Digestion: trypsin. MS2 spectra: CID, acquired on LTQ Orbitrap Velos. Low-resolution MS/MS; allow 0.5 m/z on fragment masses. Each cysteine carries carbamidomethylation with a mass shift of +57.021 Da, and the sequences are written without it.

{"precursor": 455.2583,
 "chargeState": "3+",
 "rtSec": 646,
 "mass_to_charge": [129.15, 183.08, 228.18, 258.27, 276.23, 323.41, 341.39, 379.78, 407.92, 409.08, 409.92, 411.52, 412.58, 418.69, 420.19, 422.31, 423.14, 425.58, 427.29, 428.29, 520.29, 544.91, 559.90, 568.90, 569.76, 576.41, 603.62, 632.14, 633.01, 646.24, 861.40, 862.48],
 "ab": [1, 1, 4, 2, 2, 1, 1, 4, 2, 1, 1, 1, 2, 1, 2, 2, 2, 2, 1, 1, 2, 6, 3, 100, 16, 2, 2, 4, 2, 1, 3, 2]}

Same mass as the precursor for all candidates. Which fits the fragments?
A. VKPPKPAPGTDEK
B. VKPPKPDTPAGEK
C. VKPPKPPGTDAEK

The peptide is VKPPKPAPGTDEK (A). How many b and y ions does each candidate match? 10 for A, 8 for B and 8 for C.

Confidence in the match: 0.99
Assigned peaks:
228.18 → b(2)
276.23 → y(2)
379.78 → y(11)^3
407.92 → y(8)^2
422.31 → b(4)
544.91 → b(11)^2
559.90 → y(11)-H2O^2
568.90 → y(11)^2